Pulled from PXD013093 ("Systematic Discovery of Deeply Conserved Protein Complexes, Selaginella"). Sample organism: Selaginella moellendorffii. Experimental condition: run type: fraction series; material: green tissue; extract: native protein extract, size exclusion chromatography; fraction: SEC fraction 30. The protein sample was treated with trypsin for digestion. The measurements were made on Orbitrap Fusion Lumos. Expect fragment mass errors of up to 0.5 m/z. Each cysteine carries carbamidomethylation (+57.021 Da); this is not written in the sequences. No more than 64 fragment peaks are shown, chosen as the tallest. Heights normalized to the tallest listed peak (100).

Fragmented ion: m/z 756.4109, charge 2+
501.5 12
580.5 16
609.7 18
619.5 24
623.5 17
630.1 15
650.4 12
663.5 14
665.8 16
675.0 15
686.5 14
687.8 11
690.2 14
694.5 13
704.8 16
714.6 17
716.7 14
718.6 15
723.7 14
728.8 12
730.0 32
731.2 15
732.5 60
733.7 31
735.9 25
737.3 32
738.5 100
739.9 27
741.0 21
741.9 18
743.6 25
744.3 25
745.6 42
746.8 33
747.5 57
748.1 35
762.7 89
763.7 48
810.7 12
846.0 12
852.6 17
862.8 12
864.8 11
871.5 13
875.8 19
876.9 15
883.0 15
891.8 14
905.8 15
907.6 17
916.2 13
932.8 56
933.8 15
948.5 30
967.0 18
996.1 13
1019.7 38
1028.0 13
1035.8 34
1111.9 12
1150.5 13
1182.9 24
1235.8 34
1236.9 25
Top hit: YLSESGLPYTIIR
How sure: 0.80
Other candidates: YLSESGIPYTIIR 0.15
Mass alone cannot separate the I and L versions.
Assignments, assuming the first: 580.5: b5, 619.5: b6-H2O, 747.5: precursor-H2O++, 762.7: y6, 763.7: y6 13C, 875.8: y7, 932.8: y8, 933.8: y8 13C, 1019.7: y9, 1235.8: y11, 1236.9: y11 13C